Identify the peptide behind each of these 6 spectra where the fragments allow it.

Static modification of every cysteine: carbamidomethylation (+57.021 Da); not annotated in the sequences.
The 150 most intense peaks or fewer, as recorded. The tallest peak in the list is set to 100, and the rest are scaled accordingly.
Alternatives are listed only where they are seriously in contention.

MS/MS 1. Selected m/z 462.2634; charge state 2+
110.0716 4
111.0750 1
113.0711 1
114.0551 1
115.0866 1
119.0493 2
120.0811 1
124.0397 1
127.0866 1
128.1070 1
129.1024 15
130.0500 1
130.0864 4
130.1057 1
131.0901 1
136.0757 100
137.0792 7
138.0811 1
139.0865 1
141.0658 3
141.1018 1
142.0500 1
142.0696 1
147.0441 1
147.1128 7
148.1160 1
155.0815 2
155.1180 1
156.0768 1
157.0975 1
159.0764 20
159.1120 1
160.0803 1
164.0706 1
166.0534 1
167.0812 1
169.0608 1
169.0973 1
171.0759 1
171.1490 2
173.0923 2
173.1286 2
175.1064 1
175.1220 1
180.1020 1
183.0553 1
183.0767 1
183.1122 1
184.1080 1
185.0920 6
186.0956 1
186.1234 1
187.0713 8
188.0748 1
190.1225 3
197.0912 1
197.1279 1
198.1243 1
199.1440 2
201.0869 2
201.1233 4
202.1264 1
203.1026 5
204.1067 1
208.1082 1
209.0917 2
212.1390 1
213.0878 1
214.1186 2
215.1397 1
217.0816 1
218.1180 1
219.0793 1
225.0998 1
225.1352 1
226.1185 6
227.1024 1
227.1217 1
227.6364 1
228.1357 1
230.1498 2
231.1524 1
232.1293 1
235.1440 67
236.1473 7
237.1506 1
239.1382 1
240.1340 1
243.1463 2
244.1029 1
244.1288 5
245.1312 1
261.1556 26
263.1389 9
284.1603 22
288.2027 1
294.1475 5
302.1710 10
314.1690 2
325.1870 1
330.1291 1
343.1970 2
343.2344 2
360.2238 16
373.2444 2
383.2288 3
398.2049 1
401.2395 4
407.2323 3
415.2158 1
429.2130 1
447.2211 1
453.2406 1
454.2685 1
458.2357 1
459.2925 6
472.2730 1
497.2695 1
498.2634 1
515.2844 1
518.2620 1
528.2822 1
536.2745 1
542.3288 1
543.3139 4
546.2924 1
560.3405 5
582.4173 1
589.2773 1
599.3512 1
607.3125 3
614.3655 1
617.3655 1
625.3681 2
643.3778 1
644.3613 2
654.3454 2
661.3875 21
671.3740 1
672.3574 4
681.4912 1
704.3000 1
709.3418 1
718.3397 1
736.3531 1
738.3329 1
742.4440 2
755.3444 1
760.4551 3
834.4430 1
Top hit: YVTTVVNK
Chance of being right: 99%
Other contenders: none
Annotation: y1 = 147.1128, y2 = 261.1556, y3 = 360.2238, y4 = 459.2925, y4 2+ = 230.1498, y5 = 560.3405, y6 = 661.3875, y7 = 760.4551, b2 = 263.1389, y1-H2O = 129.1024, y1-NH3 = 130.0864, y2-H2O = 243.1463, y2-NH3 = 244.1288, y3-NH3 = 343.1970, y5-H2O = 542.3288, y5-NH3 = 543.3139, y6-H2O = 643.3778, y6-NH3 = 644.3613, y7-H2O = 742.4440, b4-H2O = 447.2211, b5-H2O = 546.2924, a2 = 235.1440, int VV-CO = 171.1490, int VT-CO = 173.1286, int TT-CO = 175.1064, int VT-H2O = 183.1122, int TT-H2O = 185.0920, int VN-CO = 186.1234, int VV = 199.1440, int VT = 201.1233, int TT = 203.1026, int VN = 214.1186, int VTT-H2O = 284.1603, int VTT = 302.1710, int VTTV = 401.2395, Imm-Y = 136.0757, y1-H2O 13C = 130.1057, y1-NH3 13C = 131.0901, Imm-Y 13C = 137.0792, Imm-Y 13C2 = 138.0811, y1 13C = 148.1160, int TT-H2O 13C = 186.0956, int VT 13C = 202.1264, int TT 13C = 204.1067, a2 13C = 236.1473, a2 13C2 = 237.1506, y2-NH3 13C = 245.1312

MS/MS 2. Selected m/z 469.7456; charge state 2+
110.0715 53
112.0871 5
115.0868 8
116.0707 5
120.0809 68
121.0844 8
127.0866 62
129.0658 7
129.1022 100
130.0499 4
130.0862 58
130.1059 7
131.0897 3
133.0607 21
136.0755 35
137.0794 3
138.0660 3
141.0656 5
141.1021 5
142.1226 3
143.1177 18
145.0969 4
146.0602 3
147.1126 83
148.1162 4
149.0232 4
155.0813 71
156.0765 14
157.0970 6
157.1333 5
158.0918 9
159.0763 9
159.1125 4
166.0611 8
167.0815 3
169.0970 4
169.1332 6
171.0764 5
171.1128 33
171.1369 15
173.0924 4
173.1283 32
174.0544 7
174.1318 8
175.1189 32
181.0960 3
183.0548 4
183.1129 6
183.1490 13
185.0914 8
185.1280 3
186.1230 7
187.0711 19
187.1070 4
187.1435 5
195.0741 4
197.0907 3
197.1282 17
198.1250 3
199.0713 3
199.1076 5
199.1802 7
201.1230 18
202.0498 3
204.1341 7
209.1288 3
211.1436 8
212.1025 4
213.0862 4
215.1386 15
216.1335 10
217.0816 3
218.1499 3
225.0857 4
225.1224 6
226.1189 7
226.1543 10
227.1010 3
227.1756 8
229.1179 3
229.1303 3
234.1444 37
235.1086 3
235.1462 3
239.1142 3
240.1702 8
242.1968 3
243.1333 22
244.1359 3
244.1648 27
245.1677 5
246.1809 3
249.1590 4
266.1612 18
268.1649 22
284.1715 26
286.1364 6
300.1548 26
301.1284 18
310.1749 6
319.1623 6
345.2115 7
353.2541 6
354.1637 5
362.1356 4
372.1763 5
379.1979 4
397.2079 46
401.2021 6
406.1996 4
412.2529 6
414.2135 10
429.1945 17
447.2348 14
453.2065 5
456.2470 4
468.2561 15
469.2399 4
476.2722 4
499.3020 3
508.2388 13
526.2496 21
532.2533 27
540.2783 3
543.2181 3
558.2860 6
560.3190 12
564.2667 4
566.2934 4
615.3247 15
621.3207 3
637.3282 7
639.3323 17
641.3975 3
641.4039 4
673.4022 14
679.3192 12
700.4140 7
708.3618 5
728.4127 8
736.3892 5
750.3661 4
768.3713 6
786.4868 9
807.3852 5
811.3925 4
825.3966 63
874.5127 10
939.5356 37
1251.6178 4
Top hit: IGEIEYSK
Chance of being right: 99%
Other contenders: none
Annotation: y1 = 147.1126, y2 = 234.1444, y3 = 397.2079, y4 = 526.2496, y5 = 639.3323, y6 = 768.3713, y7 = 825.3966, b2 = 171.1128, b3 = 300.1548, y1-H2O = 129.1022, y1-NH3 = 130.0862, y2-H2O = 216.1335, y3-H2O = 379.1979, y4-H2O = 508.2388, y5-H2O = 621.3207, y6-H2O = 750.3661, y7-H2O = 807.3852, a2 = 143.1177, int EIE-H2O = 354.1637, int EIE = 372.1763, int IEY = 406.1996, int GEIE = 429.1945, Imm-Y = 136.0755, y1-H2O 13C = 130.1059, y1-NH3 13C = 131.0897, Imm-Y 13C = 137.0794, y1 13C = 148.1162, y2 13C = 235.1462

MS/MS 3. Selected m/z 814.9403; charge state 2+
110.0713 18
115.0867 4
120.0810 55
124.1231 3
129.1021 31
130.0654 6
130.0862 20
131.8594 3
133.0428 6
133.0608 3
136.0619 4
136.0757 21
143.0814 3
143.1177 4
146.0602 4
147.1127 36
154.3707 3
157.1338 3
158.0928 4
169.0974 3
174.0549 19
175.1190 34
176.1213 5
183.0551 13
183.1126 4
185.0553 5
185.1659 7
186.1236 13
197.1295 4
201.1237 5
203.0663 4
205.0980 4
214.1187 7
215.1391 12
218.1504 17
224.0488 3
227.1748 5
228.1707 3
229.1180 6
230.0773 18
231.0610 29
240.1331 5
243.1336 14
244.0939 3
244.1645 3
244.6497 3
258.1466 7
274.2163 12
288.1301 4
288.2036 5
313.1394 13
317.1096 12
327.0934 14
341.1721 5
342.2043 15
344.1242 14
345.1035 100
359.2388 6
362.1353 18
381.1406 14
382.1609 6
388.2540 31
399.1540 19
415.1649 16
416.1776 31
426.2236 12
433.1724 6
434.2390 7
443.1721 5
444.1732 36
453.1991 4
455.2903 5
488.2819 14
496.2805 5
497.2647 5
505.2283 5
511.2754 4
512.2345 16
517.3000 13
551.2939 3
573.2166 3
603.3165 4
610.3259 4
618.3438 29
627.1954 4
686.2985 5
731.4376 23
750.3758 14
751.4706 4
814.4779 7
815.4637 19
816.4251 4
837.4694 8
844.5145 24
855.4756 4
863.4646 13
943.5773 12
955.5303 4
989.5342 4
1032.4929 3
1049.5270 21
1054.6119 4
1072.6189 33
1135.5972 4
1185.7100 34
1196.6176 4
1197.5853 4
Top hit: DDNVIEVLLTEGLAK
Chance of being right: 99%
Other contenders: none
Annotation: y1 = 147.1127, y2 = 218.1504, y4 = 388.2540, y5 = 517.3000, y6 = 618.3438, y7 = 731.4376, y8 = 844.5145, y9 = 943.5773, y10 = 1072.6189, y11 = 1185.7100, b2 = 231.0610, b3 = 345.1035, b4 = 444.1732, b6 = 686.2985, y1-H2O = 129.1021, y1-NH3 = 130.0862, y2-NH3 = 201.1237, y10-H2O = 1054.6119, b3-H2O = 327.0934, a2 = 203.0663, a3 = 317.1096, a4 = 416.1776, int VIE = 342.2043

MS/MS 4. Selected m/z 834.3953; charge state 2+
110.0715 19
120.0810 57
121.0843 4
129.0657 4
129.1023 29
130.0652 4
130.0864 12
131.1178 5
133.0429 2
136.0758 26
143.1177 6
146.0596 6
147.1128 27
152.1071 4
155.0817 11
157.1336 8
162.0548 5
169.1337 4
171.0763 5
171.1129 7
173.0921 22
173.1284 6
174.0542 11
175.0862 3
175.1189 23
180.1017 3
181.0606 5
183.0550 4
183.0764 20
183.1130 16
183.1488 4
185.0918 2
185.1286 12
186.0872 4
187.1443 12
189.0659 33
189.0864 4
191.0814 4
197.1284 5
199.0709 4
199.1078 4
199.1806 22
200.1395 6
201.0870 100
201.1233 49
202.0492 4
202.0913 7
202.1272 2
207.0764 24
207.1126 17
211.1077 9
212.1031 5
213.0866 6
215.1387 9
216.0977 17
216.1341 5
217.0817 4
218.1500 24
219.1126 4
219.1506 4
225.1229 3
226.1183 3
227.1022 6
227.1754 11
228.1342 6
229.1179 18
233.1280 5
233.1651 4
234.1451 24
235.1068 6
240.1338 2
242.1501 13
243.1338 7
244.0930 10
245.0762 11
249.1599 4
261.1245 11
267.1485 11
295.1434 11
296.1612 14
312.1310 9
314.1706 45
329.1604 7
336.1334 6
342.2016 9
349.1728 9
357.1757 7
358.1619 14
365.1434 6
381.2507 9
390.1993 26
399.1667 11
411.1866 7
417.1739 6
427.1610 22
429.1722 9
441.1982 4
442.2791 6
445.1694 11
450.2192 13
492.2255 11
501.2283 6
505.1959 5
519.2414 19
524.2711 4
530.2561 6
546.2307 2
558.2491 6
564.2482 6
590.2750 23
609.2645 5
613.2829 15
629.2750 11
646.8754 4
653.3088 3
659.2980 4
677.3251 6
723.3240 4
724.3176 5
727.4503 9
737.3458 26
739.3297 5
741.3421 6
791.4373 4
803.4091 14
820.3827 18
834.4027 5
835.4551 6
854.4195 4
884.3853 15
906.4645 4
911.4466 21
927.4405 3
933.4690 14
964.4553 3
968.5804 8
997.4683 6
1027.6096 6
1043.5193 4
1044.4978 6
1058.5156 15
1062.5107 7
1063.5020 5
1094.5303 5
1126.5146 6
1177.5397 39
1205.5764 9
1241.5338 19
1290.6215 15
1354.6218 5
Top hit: EALIDELM[+15.9949]FAEGDAK
Chance of being right: 99%
Other contenders: none
Annotation: y1 = 147.1128, y2 = 218.1500, y4 = 390.1993, y5 = 519.2414, y6 = 590.2750, y7 = 737.3458, y8 = 884.3853, y9 = 997.4683, y10 = 1126.5146, y11 = 1241.5338, y12 = 1354.6218, b2 = 201.0870, b3 = 314.1706, y1-H2O = 129.1023, y1-NH3 = 130.0864, y2-H2O = 200.1395, y2-NH3 = 201.1233, y5-H2O = 501.2283, y8-CH4SO = 820.3827, y9-CH4SO = 933.4690, y10-CH4SO = 1062.5107, y11-CH4SO = 1177.5397, y12-CH4SO = 1290.6215, b2-H2O = 183.0764, b3-H2O = 296.1612, b5-H2O = 524.2711, b6-H2O = 653.3088, a2 = 173.0921, int GDA = 244.0930, int LID = 342.2016, int IDE = 358.1619, int DELM[+15.9949] = 505.1959, Imm-F = 120.0810, Imm-F 13C = 121.0843, b2 13C = 202.0913, y2-NH3 13C = 202.1272, y2 13C = 219.1506

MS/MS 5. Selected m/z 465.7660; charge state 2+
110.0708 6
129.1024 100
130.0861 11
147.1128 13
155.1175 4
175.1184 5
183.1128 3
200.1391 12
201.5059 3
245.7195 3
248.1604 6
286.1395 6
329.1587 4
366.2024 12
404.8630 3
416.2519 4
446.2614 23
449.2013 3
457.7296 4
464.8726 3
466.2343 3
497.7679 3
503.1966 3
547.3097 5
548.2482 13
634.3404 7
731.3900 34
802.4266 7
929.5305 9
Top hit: KAPSTPTTK
Chance of being right: 99%
Other contenders: none
Annotation: y1 = 147.1128, y2 = 248.1604, y4 = 446.2614, y5 = 547.3097, y6 = 634.3404, y7 = 731.3900, y7 2+ = 366.2024, y8 = 802.4266, b2 = 200.1391, y1-H2O = 129.1024, y1-NH3 = 130.0861, b2-NH3 = 183.1128, int PST = 286.1395

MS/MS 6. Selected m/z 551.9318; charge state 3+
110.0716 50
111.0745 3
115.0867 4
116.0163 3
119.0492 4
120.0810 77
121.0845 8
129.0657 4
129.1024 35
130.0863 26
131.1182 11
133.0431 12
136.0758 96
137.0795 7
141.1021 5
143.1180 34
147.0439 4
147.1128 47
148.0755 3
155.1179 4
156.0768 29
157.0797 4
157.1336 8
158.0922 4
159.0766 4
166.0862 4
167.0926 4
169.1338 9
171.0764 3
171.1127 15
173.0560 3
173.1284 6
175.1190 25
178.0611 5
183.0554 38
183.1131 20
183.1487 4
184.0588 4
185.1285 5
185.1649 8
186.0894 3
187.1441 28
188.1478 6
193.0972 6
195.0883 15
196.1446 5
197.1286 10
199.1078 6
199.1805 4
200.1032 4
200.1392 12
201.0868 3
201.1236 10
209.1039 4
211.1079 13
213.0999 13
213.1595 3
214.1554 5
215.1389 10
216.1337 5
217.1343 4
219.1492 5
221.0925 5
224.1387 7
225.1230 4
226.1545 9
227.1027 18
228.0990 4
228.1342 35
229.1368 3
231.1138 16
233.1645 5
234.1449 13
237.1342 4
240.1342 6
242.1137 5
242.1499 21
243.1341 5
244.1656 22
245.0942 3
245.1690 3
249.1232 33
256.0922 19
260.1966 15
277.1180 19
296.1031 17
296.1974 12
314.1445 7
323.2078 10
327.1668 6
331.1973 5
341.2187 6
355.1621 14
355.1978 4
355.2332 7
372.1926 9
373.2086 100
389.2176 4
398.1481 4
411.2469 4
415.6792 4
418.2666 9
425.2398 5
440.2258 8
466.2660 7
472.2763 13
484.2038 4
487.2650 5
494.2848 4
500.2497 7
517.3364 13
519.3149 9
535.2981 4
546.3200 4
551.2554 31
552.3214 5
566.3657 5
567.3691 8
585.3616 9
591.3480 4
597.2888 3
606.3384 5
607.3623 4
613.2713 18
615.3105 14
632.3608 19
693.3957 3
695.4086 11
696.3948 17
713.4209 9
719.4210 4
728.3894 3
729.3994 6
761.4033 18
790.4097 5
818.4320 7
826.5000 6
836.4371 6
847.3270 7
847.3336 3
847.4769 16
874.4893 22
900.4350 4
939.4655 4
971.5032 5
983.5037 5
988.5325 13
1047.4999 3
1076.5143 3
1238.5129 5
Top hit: YGPMIHDM[+15.9949]FGAALSK
Chance of being right: 60%
Other contenders: YGPM[+15.9949]IHDMFGAALSK, 30%
Annotation, taking the likeliest candidate: y1 = 147.1128, y2 = 234.1449, y4 = 418.2666, y6 = 546.3200, y7 = 693.3957, b2 = 221.0925, y1-H2O = 129.1024, y1-NH3 = 130.0863, y2-H2O = 216.1337, y4-NH3 2+ = 201.1236, y5-NH3 = 472.2763, a2 = 193.0972, int GAA = 200.1032, Imm-H = 110.0716, Imm-F = 120.0810, Imm-Y = 136.0758, Imm-H 13C = 111.0745, Imm-F 13C = 121.0845, Imm-Y 13C = 137.0795

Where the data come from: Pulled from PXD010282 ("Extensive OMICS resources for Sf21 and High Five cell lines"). Organisms in this study: Spodoptera frugiperda and Trichoplusia ni. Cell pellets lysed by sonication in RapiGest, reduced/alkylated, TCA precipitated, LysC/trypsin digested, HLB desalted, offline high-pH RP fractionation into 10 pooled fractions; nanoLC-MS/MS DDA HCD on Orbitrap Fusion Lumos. The proteins underwent trypsin digestion. Fragments with a clear isotope pattern were recalculated as singly charged ions.